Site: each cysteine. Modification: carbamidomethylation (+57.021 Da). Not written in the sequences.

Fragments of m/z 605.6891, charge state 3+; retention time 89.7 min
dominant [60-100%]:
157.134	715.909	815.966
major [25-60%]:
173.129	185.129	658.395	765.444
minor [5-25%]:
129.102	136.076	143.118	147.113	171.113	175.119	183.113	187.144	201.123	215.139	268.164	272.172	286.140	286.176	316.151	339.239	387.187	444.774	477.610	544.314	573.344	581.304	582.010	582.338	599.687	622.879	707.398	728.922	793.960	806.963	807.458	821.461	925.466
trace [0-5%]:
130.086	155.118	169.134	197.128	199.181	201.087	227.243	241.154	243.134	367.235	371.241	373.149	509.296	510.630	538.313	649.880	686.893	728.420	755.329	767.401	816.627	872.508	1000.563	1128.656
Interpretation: ALTVDAVKEFLTRVPR
Confidence: 99%
Other candidates: none found
Modifications: none
Formula: C82H139N23O23
Calculated mass: 1814.0414 Da
Error: +2.2 ppm
Protein match: Teichoic acid biosynthesis protein (MXAN_1404, Q1DCG2)
Protein positions: 309-324
Protein's organism: Myxococcus xanthus
Observed mass: 1814.045 Da
Peak assignments:
  815.966 y14²⁺
  715.909 y12²⁺
  157.134 a2
  658.395 y11²⁺
  185.129 b2
  765.444 y13²⁺
  173.129 int TV-CO
  268.164 b3-H2O
  573.344 y9²⁺
  286.176 b3
  544.314 y14³⁺
  622.879 y10²⁺
  175.119 y1
  807.458 y14-NH3²⁺
  201.123 int TV
  143.118 int AV-CO
  707.398 y12-NH3²⁺
  444.774 y7²⁺
  316.151 int TVD
  215.139 int LT
  272.172 y2
  171.113 int AV
  599.687 parent-H2O³⁺
  387.187 int TVDA
  806.963 y14-H2O²⁺
  286.140 int VDA
  187.144 int LT-CO
  183.113 int TV-H2O
  582.010 y15³⁺
  197.128 int VP
  169.134 int VP-CO
  510.630 y13³⁺
  371.241 y3
  367.235 b4-H2O
  509.296 y8²⁺
  872.508 y15²⁺
  1128.656 y9-NH3
  1000.563 y8-NH3
  649.880 y11-NH3²⁺

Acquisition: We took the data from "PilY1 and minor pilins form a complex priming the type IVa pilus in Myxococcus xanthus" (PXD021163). The specimen is from Myxococcus xanthus DK 1622. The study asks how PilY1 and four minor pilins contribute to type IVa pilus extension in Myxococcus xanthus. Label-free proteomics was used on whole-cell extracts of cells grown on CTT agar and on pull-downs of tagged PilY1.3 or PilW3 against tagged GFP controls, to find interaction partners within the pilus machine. The protease used was trypsin. Acquisition was done on Q Exactive.